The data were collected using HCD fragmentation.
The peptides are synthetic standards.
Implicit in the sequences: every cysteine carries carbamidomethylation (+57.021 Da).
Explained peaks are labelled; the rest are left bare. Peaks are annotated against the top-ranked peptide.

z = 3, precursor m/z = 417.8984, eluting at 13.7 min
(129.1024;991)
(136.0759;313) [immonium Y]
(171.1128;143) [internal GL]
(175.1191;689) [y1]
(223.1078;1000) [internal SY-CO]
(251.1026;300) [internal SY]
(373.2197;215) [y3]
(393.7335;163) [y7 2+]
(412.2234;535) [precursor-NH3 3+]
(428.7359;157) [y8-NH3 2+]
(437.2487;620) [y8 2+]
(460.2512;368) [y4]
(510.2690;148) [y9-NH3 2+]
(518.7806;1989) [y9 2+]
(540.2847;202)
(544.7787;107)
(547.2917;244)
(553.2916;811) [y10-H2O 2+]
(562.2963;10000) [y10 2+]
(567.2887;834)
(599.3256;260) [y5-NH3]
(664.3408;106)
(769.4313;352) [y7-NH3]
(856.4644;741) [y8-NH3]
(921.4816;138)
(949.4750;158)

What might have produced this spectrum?
KSYSGLRSPTR (confident)

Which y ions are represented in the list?
y1, y3, y4, y7, y8, y9 and y10.

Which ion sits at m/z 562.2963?
It is y10 2+ at m/z 562.2963: the last 10 residues (SYSGLRSPTR), charge 2+.

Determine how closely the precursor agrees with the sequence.
Compared with the calculated m/z (417.8983), the error amounts to +0.2 ppm.

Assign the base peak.
The peak at m/z 562.2963 is assigned to y10 2+, which represents the last 10 residues (SYSGLRSPTR), charge 2+.